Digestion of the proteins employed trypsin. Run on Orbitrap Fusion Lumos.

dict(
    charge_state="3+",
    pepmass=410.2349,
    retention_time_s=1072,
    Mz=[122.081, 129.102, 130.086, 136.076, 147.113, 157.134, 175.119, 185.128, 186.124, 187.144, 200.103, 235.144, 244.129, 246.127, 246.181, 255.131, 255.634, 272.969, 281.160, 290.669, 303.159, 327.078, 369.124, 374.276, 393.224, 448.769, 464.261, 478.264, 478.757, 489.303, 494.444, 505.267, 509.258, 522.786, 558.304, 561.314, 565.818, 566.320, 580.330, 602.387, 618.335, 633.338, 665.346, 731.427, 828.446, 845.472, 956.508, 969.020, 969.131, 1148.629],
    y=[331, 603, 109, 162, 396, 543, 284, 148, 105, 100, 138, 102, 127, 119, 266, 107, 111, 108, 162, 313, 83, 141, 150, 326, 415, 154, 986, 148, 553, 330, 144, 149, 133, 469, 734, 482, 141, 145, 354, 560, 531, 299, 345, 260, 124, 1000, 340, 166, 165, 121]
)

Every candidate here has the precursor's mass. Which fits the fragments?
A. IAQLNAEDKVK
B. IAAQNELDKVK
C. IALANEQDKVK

Answer: B

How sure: 99%
Fragment ions: {"y7": 845.47, "y10^2+": 558.30, "y1-H2O": 129.10, "y5": 602.39, "y8-NH3^2+": 478.76, "a2": 157.13, "y9^2+": 522.79, "y1": 147.11, "y8-NH3": 956.51, "y4": 489.30, "y3": 374.28, "y2": 246.18, "y6": 731.43, "b2": 185.13, "y8-H2O^2+": 478.26, "internal AQ": 200.10, "internal DK": 244.13, "y7-NH3": 828.45, "y1-NH3": 130.09}
Probably co-isolated: AHRGSVGPAAFR, 3+, precursor 409.22. Ions: y1 175.12, y3 393.22, y4 464.26, b5 509.26, y5 561.31, y6 618.34, b7 665.35